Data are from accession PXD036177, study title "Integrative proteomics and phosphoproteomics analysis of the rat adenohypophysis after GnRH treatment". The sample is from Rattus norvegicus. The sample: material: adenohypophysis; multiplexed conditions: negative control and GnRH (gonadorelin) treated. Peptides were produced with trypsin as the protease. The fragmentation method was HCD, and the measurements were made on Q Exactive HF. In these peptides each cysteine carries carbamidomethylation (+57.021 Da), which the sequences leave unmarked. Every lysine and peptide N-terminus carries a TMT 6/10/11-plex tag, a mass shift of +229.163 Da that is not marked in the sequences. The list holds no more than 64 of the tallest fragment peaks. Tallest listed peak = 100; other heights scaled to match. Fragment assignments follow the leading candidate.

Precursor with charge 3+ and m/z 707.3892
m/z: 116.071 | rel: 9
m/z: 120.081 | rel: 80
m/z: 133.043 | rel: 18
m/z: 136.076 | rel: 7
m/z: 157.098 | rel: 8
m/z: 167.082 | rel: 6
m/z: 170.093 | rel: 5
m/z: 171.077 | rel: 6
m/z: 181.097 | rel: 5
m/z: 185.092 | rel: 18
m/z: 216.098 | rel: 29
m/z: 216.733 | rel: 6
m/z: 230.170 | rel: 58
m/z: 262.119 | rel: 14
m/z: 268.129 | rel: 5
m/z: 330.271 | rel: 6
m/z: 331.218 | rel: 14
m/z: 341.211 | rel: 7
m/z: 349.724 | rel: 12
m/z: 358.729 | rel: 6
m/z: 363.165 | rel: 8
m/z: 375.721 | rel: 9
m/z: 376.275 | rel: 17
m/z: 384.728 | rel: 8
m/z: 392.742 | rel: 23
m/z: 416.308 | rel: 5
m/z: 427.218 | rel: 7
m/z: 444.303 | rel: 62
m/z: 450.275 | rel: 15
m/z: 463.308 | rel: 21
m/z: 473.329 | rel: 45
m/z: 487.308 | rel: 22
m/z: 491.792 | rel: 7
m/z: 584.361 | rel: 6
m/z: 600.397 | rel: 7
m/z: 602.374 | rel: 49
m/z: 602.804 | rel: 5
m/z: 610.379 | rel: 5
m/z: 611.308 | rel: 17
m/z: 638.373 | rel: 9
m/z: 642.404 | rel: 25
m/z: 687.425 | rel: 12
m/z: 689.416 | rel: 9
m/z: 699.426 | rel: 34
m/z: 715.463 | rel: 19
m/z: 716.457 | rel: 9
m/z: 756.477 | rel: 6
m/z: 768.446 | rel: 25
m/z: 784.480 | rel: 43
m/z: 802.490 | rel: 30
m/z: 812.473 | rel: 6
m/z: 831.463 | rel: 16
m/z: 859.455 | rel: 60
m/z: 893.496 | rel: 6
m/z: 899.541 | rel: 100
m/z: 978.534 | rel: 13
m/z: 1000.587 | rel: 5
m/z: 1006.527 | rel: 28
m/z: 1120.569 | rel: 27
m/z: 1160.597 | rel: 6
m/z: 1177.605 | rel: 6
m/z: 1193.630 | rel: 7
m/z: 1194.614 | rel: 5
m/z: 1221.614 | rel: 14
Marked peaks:
116.071	y1 +P
473.329	y2 +K
602.374	y3 +E
715.463	y4 +I
802.490	y5 +S
899.541	y6 +P
450.275	y6++
1000.587	y7 +T
331.218	b1 +T
444.303	b2 +L
642.404	b4 +PT
699.426	b5 +G
859.455	b6 +C
1006.527	b7 +F
1120.569	b8 +N
1221.614	b9 +T
584.361	y3-H2O
784.480	y5-H2O
392.742	y5-H2O++
491.792	y7-H2O++
416.308	a2
831.463	a6
978.534	a7
1193.630	a9
157.098	int. PS-CO
167.082	int. PS-H2O
185.092	int. PS
216.098	int. NT
262.119	int. FN
363.165	int. FNT
427.218	int. PSIE
487.308	int. EK
600.397	int. IEK
687.425	int. SIEK
120.081	immonium F
133.043	immonium C(cam)
230.170	cleaved tag
Candidate peptides: {"TLPTGCFNTPSIEKP": "very high"}
Calculated monoisotopic mass: 2119.1389 Da
Error: +3.2 ppm
Cleavages seen: 13 of 14
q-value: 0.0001